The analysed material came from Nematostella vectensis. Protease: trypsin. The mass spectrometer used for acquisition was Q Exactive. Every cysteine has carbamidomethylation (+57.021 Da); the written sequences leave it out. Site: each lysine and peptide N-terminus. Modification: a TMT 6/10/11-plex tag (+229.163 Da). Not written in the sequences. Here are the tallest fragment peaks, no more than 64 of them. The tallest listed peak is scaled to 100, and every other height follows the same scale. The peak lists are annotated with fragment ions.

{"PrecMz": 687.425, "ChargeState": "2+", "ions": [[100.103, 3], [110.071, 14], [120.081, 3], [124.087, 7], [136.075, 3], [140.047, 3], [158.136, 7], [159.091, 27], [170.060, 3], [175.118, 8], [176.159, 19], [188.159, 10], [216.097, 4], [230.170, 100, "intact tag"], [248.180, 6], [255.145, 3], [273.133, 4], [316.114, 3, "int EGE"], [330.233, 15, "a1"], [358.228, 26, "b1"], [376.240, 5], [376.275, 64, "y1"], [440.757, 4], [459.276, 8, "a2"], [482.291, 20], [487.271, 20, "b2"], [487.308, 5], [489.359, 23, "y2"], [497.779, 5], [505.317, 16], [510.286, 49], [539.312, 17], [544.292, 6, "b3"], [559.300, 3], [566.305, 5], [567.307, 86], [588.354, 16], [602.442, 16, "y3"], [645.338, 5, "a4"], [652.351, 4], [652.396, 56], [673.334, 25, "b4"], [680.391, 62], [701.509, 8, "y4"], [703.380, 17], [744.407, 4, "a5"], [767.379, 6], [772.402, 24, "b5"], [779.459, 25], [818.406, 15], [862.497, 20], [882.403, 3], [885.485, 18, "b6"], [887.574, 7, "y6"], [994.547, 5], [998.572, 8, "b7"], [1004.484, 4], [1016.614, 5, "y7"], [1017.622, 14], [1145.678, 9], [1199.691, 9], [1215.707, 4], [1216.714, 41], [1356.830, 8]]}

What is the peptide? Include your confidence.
{"QEGEVIIK": "99%"}

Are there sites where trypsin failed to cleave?
No site was missed.

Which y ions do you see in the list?
y1, y2, y3, y4, y6 and y7.